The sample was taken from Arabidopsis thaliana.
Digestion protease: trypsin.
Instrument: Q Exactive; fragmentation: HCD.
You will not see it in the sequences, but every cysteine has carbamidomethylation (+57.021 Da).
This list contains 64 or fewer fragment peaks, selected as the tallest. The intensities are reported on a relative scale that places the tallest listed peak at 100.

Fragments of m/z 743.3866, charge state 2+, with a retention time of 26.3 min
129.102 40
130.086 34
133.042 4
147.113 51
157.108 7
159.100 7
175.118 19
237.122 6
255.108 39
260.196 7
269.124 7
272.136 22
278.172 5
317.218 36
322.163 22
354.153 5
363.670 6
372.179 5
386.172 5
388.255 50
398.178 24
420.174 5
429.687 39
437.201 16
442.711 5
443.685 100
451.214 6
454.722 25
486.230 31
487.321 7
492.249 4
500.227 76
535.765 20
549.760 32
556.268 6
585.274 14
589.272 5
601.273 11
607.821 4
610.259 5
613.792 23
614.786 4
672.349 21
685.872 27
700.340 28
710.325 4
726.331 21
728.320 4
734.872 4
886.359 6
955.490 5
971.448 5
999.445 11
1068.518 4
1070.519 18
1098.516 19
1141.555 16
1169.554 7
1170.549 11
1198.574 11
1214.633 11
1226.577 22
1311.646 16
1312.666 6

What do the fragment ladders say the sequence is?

The precursor is at m/z 743.3866, its charge is 2+, and its neutral mass is 1484.759 Da.

Reading the y ions from the C-terminus, with water plus a proton (19.018) as the start:
y1 147.113: +128.095 = K
y2 260.196: +113.083 = L/I
y3 317.218: +57.022 = G
y4 388.255: +71.037 = A
y5 487.321: +99.066 = V
y? 1214.633: +727.312 = unidentified residues
MH+ exceeds the last y ion by 271.13, corresponding to a mass that would fit D + R

b ladder, starting at 1.007 for a proton, read from the N-terminus:
b2 272.136: +271.129 = a mass that would fit D + R
b? 589.272: +317.136 = a mass that would fit M + W
b? 726.331: +137.059 = H
b? 886.359: +160.028 = C(+57.02)
b? 999.445: +113.086 = L/I
b? 1098.516: +99.071 = V
b? 1169.554: +71.038 = A
b? 1226.577: +57.023 = G
From the final b ion to the whole peptide (MH+ minus water): 241.18 = a mass that would fit K + L/I

Combined: <271.129><317.136>HCLVAGLK. These steps give only the mass of each gap. Any L could be I.

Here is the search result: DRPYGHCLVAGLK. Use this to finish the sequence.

271.129 = DR (calculated 271.128)
317.136 = PYG (calculated 317.138)
Total: 1484.756 Da calculated, 1484.759 Da from the precursor.

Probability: 0.99
Peak assignments: y1-H2O 129.102 | y1-NH3 130.086 | Imm-C(cam) 133.042 | y1 147.113 | b2-NH3 255.108 | y2 260.196 | b2 272.136 | y3 317.218 | b6++ 363.670 | y4 388.255 | b7++ 443.685 | y5 487.321 | b8++ 500.227 | b9++ 549.760 | b10++ 585.274 | b5 589.272 | y11++ 607.821 | b11++ 613.792 | y12++ 685.872 | b6 726.331 | PYGHCL internal 728.320 | prec-NH3++ 734.872 | b7 886.359 | a8 971.448 | b8 999.445 | a9 1070.519 | b9 1098.516 | a10 1141.555 | b10 1169.554 | a11 1198.574 | y11 1214.633 | b11 1226.577